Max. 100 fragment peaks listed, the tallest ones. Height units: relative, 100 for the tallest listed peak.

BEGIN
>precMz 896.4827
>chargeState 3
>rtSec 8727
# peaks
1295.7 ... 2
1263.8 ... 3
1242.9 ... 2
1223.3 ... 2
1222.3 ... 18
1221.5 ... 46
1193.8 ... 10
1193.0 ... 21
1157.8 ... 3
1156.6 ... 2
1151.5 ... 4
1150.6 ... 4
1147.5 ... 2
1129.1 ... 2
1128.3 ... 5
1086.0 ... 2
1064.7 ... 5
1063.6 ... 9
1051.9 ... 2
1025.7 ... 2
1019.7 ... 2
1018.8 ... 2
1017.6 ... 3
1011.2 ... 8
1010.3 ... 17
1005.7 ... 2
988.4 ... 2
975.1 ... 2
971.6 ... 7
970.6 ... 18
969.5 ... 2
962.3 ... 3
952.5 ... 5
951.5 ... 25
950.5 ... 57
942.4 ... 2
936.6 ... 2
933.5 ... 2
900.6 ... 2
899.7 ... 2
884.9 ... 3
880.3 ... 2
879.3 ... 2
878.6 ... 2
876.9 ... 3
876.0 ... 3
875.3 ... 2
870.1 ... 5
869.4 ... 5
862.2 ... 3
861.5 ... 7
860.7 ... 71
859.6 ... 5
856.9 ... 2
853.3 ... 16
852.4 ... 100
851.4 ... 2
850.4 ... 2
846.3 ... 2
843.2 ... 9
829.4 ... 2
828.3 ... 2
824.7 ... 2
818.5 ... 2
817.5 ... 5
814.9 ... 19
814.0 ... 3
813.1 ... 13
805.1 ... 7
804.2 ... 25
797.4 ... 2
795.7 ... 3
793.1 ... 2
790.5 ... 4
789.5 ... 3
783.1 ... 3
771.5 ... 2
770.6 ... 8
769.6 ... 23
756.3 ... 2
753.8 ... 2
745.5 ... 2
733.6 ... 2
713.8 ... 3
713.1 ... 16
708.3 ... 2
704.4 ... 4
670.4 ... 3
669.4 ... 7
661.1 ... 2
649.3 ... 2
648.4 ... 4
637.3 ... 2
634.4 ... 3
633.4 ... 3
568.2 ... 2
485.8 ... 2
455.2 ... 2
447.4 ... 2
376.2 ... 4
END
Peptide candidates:
1. [TMT6plex]-LEGELQAPDLELSLPAIHVEGLD: 99%
PTMs: a TMT 6/10/11-plex tag on the N-terminus
Theoretical neutral mass: 2686.4268 Da
Share of listed intensity explained: 50%
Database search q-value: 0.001
Taxon: Homo sapiens
Neutral mass: 2686.426 Da
Peak annotations: 669.4 y6; 670.4 y6 iso1; 713.1 b11^2; 769.6 b12^2; 804.2 b13-H2O^2; 813.1 b13^2; 859.6 y16^2; 860.7 b14-H2O^2; 950.5 y9; 951.5 y9 iso1; 970.6 b7; 971.6 b7 iso1; 1010.3 b17^2; 1063.6 y10; 1064.7 y10 iso1; 1128.3 b19^2; 1150.6 y11; 1193.0 b20^2; 1221.5 b21^2; 1263.8 y12

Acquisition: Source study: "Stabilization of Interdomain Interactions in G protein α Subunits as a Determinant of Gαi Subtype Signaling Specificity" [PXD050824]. The material is from Homo sapiens. The enzyme used for digestion was trypsin. Acquisition: CID on Orbitrap Fusion. Expect fragment mass errors of up to 0.5 m/z.